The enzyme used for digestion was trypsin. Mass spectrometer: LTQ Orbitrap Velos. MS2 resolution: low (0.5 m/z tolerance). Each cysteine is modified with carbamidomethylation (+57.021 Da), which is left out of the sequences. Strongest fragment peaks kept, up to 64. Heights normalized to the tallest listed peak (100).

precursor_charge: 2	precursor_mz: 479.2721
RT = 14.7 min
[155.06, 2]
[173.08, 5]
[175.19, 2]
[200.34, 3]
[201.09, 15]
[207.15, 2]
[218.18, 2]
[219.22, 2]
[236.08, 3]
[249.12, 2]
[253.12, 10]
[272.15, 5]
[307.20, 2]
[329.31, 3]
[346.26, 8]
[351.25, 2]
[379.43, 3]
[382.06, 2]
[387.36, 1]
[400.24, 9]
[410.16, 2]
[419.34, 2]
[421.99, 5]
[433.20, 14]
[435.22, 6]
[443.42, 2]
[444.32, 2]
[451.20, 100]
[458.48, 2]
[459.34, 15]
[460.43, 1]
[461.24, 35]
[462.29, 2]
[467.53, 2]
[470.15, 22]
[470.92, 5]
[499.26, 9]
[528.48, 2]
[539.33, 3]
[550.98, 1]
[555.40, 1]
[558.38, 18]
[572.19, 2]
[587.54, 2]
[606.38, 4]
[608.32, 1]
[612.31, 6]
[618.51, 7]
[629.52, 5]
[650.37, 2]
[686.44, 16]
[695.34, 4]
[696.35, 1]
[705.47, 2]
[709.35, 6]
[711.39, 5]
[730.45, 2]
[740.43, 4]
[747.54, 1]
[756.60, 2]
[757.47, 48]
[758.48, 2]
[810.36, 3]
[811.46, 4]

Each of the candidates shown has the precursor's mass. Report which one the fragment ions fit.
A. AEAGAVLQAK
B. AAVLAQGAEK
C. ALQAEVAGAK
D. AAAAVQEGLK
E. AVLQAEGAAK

AEAGAVLQAK, candidate A. Matched b and y ions per candidate: 17 for A, 2 for B, 7 for C, 2 for D and 6 for E.

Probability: 99%
Fragment ions:
218.18 → y2
346.26 → y3
459.34 → y4
558.38 → y5
629.52 → y6
686.44 → y7
757.47 → y8
379.43 → y8++
201.09 → b2
272.15 → b3
400.24 → b5
499.26 → b6
612.31 → b7
811.46 → b9
173.08 → a2
470.15 → parent-H2O++
460.43 → y4 M+1
758.48 → y8 M+1